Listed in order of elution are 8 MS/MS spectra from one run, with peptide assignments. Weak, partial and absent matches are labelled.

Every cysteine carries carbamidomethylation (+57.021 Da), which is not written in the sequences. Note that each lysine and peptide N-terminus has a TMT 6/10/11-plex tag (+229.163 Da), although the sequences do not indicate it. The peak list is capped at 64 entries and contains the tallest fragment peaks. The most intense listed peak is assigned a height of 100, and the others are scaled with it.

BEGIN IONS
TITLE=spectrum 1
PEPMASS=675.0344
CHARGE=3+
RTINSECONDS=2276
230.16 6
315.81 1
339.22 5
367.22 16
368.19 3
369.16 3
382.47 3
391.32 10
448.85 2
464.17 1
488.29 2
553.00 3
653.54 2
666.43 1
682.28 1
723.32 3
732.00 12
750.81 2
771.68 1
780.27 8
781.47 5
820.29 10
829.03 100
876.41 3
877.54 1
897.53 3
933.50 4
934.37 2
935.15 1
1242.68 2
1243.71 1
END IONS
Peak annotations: 732.00 is y12 2+ | 780.27 is y13 2+ | 829.03 is y14 2+ | 367.22 is b1 | 1242.68 is b9 | 876.41 is b13 2+ | 339.22 is a1 | 391.32 is y6 2+ or y9 3+ | 820.29 is y14-H2O 2+ or y14-NH3 2+ | 368.19 is b1 13C | 1243.71 is b9 13C
Interpretation: HPPPPPFQN(+0.98)QQRPPR
Conf.: probable, 95%

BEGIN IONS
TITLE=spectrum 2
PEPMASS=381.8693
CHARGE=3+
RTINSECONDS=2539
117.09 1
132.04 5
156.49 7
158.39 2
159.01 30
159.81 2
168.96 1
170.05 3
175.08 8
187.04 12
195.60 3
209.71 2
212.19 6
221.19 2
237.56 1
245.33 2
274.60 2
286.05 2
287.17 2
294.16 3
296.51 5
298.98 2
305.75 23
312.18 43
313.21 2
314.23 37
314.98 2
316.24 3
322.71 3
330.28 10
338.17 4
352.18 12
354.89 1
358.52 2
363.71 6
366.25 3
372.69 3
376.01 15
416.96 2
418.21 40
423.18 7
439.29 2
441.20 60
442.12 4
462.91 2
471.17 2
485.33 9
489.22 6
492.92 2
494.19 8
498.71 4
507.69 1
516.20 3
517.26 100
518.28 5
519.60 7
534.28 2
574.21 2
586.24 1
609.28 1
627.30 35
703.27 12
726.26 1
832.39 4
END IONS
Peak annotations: 175.08 is y1 | 312.18 is y2 | 441.20 is y3 | 221.19 is y3 2+ | 627.30 is y4 | 314.23 is y4 2+ | 363.71 is y5 2+ | 418.21 is b2 | 517.26 is b3 | 703.27 is b4 | 352.18 is b4 2+ | 832.39 is b5 | 485.33 is b6 2+ | 294.16 is y2-H2O | 423.18 is y3-H2O | 489.22 is a3 | 376.01 is prec-H2O 3+ | 159.01 is imm. W | 442.12 is y3 13C | 518.28 is b3 13C
Interpretation: GMVWEHR
Conf.: confident, 99%

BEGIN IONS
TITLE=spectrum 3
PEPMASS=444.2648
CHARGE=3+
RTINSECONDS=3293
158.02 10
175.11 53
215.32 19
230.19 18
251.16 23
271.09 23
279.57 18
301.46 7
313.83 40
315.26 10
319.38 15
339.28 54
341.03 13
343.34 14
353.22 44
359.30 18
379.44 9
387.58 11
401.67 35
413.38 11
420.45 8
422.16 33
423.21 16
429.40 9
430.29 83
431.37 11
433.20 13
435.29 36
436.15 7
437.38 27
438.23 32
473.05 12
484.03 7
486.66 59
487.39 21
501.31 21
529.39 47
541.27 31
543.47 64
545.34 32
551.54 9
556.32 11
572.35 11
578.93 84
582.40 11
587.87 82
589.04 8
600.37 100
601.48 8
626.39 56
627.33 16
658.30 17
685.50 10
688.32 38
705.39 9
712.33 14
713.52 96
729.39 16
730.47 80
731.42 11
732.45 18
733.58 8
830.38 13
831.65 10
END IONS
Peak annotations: 175.11 is y1 | 359.30 is y3 | 430.29 is y4 | 529.39 is y5 | 626.39 is y6 | 313.83 is y6 2+ | 387.58 is y7 2+ | 830.38 is y8 | 501.31 is b2 | 251.16 is b2 2+ | 279.57 is b3 2+ | 705.39 is b4 | 353.22 is b4 2+ | 401.67 is b5 2+ | 486.66 is b7 2+ | 543.47 is b8 2+ | 578.93 is b9 2+ | 541.27 is b3-NH3 | 438.23 is prec-H2O 3+ | 431.37 is y4 13C | 627.33 is y6 13C
Interpretation: RN(+0.98)GFPVALAR
Conf.: probable, 90%

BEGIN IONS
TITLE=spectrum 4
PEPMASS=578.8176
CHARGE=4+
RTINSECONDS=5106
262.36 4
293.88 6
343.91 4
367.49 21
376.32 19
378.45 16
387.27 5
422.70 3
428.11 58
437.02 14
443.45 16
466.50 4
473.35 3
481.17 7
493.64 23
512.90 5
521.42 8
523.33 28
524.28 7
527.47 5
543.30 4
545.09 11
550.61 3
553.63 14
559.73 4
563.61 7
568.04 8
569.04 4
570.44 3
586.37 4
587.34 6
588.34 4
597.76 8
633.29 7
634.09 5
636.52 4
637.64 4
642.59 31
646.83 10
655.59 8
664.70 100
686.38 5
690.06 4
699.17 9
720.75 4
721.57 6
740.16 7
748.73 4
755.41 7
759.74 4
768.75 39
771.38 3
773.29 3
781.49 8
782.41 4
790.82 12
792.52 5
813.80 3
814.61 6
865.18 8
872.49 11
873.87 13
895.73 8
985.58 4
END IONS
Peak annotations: 376.32 is y1 | 523.33 is y2 | 636.52 is y3 | 367.49 is y4 2+ | 664.70 is y10 2+ | 587.34 is b3 | 686.38 is b4 | 773.29 is b5 | 872.49 is b6 | 437.02 is b6 2+ | 985.58 is b7 | 646.83 is b10 2+ | 790.82 is b13 2+ | 755.41 is b5-H2O | 781.49 is b13-H2O 2+ | 524.28 is y2 13C
Interpretation: QTQVSVLPEGGETPLFK plus an aluminium ion in place of three protons (+23.958 Da), site not determined
Conf.: probable, 90%

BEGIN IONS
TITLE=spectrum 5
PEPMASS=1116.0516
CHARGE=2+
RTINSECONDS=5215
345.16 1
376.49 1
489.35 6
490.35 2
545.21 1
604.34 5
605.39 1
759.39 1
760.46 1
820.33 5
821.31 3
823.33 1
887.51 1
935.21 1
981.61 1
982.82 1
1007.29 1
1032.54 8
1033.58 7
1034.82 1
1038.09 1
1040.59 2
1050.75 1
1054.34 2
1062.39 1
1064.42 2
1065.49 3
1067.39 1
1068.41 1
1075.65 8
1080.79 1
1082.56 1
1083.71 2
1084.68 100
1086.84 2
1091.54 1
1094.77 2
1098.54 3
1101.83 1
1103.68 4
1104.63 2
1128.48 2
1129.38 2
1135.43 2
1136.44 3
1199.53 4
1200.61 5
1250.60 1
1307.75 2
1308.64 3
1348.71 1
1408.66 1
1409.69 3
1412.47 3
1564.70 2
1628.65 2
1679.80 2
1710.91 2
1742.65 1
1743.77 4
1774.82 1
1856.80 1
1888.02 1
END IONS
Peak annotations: 489.35 is y2 | 604.34 is y3 | 820.33 is y5 | 1032.54 is y7 | 1103.68 is y8 | 1128.48 is b8 | 1199.53 is b9 | 490.35 is y2 13C | 605.39 is y3 13C | 821.31 is y5 13C | 1104.63 is y8 13C
Interpretation: DISMM(+15.99)TGFAPDTDDLK
Conf.: possible, 45%
Alternative assignments: DISM(+15.99)MTGFAPDTDDLK - possible, 45%
Localization is not certain.

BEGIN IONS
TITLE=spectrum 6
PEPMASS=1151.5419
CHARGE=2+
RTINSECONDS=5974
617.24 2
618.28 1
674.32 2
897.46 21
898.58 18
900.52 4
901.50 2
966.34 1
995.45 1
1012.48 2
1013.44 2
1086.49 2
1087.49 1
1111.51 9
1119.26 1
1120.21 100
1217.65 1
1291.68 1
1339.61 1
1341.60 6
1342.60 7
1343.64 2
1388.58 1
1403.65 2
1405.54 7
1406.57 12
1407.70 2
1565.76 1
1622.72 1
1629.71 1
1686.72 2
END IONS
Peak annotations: 897.46 is y7 | 674.32 is b4 | 900.52 is b6 | 1086.49 is b7 | 1405.54 is b10 | 1388.58 is b10-NH3 | 901.50 is b6 13C | 1087.49 is b7 13C
Interpretation: NSWGPQ(+0.98)WGM(+15.99)N(+0.98)GYFLIER
Conf.: likely, 65%
Alternative assignments: N(+0.98)SWGPQWGM(+15.99)N(+0.98)GYFLIER - unlikely, 15%; anything else - unlikely, 20%
Localization is not certain.

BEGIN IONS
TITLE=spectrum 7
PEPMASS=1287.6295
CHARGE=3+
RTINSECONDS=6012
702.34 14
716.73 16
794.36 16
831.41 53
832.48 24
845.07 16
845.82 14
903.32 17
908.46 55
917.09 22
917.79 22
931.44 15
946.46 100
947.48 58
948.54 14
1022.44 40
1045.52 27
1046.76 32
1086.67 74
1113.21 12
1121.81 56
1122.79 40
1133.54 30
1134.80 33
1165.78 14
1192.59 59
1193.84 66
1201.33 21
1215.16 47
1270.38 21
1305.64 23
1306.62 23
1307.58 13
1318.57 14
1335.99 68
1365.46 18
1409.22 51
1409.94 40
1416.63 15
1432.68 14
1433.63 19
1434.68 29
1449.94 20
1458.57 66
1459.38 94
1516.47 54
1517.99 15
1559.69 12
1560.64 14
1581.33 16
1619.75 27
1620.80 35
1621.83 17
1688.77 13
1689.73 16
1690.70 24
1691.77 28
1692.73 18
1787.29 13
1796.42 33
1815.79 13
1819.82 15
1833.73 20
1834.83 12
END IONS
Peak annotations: 702.34 is y6 | 831.41 is y7 | 946.46 is y8 | 1045.52 is y9 | 1192.59 is y10 | 1305.64 is y11 | 1433.63 is y12 | 1619.75 is y13 | 1335.99 is y23 2+ | 794.36 is b5 | 931.44 is b6 | 1133.54 is b8 | 1318.57 is b10 | 1559.69 is b12 | 1688.77 is b13 | 845.07 is b13 2+ | 917.09 is b15 2+ | 1022.44 is b17 2+ | 1121.81 is b19 2+ | 1458.57 is b24 2+ | 1815.79 is b15-NH3 | 832.48 is y7 13C | 947.48 is y8 13C | 1306.62 is y11 13C | 1689.73 is b13 13C
Interpretation: YLCGAHSDGQLQEGSPIQAWQLFVN(+0.98)EESTIPR
Conf.: confident, 98%

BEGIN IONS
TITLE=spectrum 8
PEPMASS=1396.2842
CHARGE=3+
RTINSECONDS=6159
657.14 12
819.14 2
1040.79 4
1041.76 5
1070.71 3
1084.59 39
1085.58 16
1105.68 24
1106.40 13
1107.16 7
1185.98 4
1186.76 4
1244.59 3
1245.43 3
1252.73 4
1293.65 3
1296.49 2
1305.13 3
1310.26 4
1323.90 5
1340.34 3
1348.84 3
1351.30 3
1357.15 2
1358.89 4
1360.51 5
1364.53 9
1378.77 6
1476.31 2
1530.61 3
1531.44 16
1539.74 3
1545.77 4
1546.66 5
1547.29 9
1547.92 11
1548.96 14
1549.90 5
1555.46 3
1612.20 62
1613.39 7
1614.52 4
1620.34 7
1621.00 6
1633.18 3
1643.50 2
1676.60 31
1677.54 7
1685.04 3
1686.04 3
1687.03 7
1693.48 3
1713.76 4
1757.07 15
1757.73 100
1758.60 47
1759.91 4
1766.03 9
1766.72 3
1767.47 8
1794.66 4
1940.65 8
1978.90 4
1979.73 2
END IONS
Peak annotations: 1296.49 is y22 2+ | 1340.34 is y23 2+ | 1759.91 is b29 2+
Interpretation: GTNPCSVNNGDCSQLCLPTSETTRSCMCTAGYSLR selected as M+3
Conf.: possible, 55%
Alternative assignments: anything else - possible, 45%

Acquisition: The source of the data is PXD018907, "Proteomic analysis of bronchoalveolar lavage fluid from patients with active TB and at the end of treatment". Source species: Homo sapiens. The sample: material: bronchoalveolar lavage fluid supernatant; mixed groups: active TB pretreatment and end of treatment in one TMT set; extract: albumin and IgG depleted, C18 StageTip fractionated peptides; fraction: fraction 5. Proteins were subjected to digestion with trypsin. Peptides were fragmented with CID and the spectra were recorded on Orbitrap Fusion Lumos. Fragments were measured at unit resolution, so match them within 0.5 m/z.